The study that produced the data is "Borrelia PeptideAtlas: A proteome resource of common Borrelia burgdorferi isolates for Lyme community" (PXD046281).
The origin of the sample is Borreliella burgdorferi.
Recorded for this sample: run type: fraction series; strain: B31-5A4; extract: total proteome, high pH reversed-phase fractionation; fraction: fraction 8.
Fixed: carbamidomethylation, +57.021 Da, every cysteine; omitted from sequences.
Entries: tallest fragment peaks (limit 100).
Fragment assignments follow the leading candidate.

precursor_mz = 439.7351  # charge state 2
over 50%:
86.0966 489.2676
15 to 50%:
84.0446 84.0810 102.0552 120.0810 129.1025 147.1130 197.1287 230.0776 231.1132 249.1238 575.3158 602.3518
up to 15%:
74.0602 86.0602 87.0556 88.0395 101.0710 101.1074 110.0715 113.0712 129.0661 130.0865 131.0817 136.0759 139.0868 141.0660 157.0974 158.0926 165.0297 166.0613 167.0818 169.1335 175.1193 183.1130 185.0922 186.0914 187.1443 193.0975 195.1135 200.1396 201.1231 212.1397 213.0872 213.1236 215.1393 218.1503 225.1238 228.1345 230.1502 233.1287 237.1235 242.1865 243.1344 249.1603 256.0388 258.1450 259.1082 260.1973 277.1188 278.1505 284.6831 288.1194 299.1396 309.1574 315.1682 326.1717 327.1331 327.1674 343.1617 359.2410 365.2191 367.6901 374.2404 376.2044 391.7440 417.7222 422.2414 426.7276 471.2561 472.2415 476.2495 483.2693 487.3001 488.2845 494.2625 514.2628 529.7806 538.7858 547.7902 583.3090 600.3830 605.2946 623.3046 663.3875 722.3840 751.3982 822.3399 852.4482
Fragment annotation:
y(1)	147.1130
y(2)	260.1973
y(4)	489.2676
y(5)	602.3518
b(2)	277.1188
y(1)-H2O	129.1025
y(1)-NH3	130.0865
y(2)-H2O	242.1865
y(4)-H2O	471.2561
y(4)-NH3	472.2415
b(2)-H2O	259.1082
a(1)	102.0552
a(2)	249.1238
LND internal	343.1617
immonium K-NH3	84.0810
immonium L/I	86.0966
immonium N	87.0556
immonium D	88.0395
immonium K	101.1074
immonium F	120.0810
Best hit: [Acetyl]-SFLNDIK
ID confidence: 0.99
Other possibilities: none in contention
Molecular formula: C40H63N9O13 | Monoisotopic mass: 877.4545 Da | Bond coverage: 4 of 6 | Precursor neutral mass: 877.456 Da | Order not shown by the fragments: S1-F2, N4-D5